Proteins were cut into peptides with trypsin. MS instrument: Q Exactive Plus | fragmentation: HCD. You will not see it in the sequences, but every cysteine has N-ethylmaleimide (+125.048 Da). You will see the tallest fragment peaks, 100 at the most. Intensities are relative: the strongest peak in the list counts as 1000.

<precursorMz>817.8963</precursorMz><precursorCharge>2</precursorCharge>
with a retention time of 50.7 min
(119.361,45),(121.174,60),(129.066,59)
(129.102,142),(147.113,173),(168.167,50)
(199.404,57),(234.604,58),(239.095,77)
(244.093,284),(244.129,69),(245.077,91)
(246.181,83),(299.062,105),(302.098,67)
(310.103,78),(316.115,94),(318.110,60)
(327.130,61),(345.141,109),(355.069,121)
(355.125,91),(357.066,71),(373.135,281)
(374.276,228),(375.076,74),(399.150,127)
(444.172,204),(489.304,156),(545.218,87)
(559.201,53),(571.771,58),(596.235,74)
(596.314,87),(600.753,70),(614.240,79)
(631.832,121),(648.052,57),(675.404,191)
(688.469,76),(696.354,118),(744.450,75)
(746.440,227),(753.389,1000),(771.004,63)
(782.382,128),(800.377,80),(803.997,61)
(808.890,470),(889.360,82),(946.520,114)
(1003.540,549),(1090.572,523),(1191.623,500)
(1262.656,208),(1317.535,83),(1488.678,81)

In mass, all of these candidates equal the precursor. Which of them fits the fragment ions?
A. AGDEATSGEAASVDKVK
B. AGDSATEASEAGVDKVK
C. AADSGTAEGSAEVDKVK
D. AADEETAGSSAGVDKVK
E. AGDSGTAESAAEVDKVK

Candidate A, AGDEATSGEAASVDKVK. Matched b and y ion counts: 22 for A, 10 for B, 7 for C, 6 for D and 10 for E.

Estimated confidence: 99%
Annotated peaks: 1003.540 y10; 1090.572 y11; 1191.623 y12; 808.890 precursor-H2O²⁺; 244.093 b3; 373.135 b4; 374.276 y3; 746.440 y7; 1262.656 y13; 444.172 b5; 675.404 y6; 147.113 y1; 489.304 y4; 129.102 y1-H2O; 782.382 y16²⁺; 631.832 y13²⁺; 696.354 y14²⁺; 946.520 y9; 345.141 a4; 316.115 int(DEA); 245.077 int(DE); 355.125 b4-H2O; 545.218 b6; 596.314 y12²⁺; 246.181 y2; 889.360 b10; 1488.678 b16; 614.240 b7-H2O; 244.129 int(DK); 302.098 int(GDE); 129.066 b2